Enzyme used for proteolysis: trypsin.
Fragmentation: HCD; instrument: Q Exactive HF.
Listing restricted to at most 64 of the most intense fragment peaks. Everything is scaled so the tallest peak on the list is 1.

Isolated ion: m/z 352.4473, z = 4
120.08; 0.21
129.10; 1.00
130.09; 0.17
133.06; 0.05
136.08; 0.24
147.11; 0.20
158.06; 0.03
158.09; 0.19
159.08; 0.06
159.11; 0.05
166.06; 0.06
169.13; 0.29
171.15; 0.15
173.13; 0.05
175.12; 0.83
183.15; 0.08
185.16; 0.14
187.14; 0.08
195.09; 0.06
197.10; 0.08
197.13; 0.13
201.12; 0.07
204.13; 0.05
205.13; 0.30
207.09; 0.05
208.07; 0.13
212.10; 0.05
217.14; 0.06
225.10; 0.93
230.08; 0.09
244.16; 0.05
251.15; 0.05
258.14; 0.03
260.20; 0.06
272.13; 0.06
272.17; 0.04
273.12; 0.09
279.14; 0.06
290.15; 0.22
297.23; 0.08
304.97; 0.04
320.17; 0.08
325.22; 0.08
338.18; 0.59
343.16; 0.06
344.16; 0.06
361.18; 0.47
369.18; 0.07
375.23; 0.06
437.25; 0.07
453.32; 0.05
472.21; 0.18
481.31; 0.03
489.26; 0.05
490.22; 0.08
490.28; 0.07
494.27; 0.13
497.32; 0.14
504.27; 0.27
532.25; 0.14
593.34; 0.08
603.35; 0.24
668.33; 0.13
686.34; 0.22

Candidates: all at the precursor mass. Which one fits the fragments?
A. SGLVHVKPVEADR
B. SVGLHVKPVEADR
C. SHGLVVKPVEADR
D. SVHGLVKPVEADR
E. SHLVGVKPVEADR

E (SHLVGVKPVEADR). b and y ions that find a matching peak: 8 for A, 7 for B, 8 for C, 7 for D and 10 for E.

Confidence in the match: 99%
Peak annotations:
175.12,y1
290.15,y2
361.18,y3
490.22,y4
686.34,y6
225.10,b2
338.18,b3
437.25,b4
494.27,b5
593.34,b6
158.09,y1-17
272.13,y2-18
273.12,y2-17
344.16,y3-17
472.21,y4-18
668.33,y6-18
207.09,b2-18
320.17,b3-18
197.10,a2
169.13,internal-PV-28
197.13,internal-PV
251.15,internal-HL
325.22,internal-VKP